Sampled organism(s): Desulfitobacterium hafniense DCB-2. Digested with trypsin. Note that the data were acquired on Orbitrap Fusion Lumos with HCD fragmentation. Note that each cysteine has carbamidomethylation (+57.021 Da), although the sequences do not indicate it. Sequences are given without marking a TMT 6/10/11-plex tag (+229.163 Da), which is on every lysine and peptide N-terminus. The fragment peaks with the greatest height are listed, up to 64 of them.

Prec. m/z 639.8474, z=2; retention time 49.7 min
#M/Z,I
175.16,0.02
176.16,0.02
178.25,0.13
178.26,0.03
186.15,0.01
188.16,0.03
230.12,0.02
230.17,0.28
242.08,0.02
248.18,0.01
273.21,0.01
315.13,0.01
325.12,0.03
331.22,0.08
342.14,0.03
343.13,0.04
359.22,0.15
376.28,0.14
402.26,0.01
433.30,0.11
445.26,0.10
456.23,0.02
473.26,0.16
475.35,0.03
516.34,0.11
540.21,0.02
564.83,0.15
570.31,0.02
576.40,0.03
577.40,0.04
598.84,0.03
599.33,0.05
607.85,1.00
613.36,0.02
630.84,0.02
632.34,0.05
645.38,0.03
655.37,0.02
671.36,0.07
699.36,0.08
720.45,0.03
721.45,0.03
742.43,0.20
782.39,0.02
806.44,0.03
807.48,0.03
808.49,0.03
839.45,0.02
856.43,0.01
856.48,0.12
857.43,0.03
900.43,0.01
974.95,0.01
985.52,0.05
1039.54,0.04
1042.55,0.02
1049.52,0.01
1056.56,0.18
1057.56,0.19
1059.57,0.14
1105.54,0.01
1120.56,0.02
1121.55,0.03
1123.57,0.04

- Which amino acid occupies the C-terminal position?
  The residue is lysine (K).

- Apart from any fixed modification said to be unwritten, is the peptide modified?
  Yes, the peptide bears oxidation on M5.

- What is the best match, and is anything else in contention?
  ENPEM[Oxidation]GK
Est. probability: 0.99
Runners-up: nothing close

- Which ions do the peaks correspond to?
  parent-CH4SO++ (607.85) | intact tag (230.17) | y5-CH4SO (742.43) | b2 (473.26) | b1 (359.22) | y1 (376.28) | y6-CH4SO (856.48) | y3-CH4SO (516.34) | y2 (433.30) | a2 (445.26) | a1 (331.22) | b4 (699.36) | a4 (671.36) | y4-CH4SO (645.38) | y5 (806.44) | b5-CH4SO (782.39) | b3 (570.31) | b2-NH3 (456.23) | parent-H2O++ (630.84)

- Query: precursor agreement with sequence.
  Calculated m/z: 639.8418; error: +8.7 ppm.